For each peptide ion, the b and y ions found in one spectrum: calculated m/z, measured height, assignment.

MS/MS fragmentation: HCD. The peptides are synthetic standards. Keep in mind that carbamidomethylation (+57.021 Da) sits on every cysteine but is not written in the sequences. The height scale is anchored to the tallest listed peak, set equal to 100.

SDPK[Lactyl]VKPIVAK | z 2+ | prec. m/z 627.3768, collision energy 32
147.113, 15 (y1+)
203.066, 6 (b2+)
218.150, 15 (y2+)
300.119, 1 (b3+)
300.155, 6 (b5++)
317.218, 4 (y3+)
469.271, 1 (b8++)
477.821, 1 (y8++)
500.235, 7 (b4+)
526.347, 100 (y9++)
527.355, 9 (y5+)
583.861, 1 (y10++)
599.304, 6 (b5+)
655.450, 8 (y6+)
754.519, 6 (y7+)
937.535, 1 (b8+)
954.635, 2 (y8+)
1051.687, 7 (y9+)
1107.641, 1 (b10+)

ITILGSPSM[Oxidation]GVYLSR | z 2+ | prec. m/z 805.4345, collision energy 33
175.119, 16 (y1+)
215.139, 18 (b2+)
262.151, 4 (y2+)
328.223, 6 (b3+)
375.235, 3 (y3+)
498.329, 2 (b5+)
513.258, 7 (y9++)
538.298, 5 (y4+)
556.774, 2 (y10++)
694.388, 5 (y6+)
748.893, 100 (y14++)
928.456, 3 (y8+)
1025.508, 15 (y9+)
1112.541, 5 (y10+)
1169.562, 18 (y11+)
1282.646, 6 (y12+)
1496.778, 8 (y14+)

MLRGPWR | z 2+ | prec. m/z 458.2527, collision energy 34
175.119, 1 (y1+)
245.132, 1 (b2+)
458.251, 100 (y3+)
458.254, 100 (b4+)
671.374, 1 (y5+)

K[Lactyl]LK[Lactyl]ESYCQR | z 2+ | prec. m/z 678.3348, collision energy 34
175.119, 100 (y1+)
303.178, 10 (y2+)
314.207, 56 (b2+)
514.324, 61 (b3+)
730.398, 18 (b5+)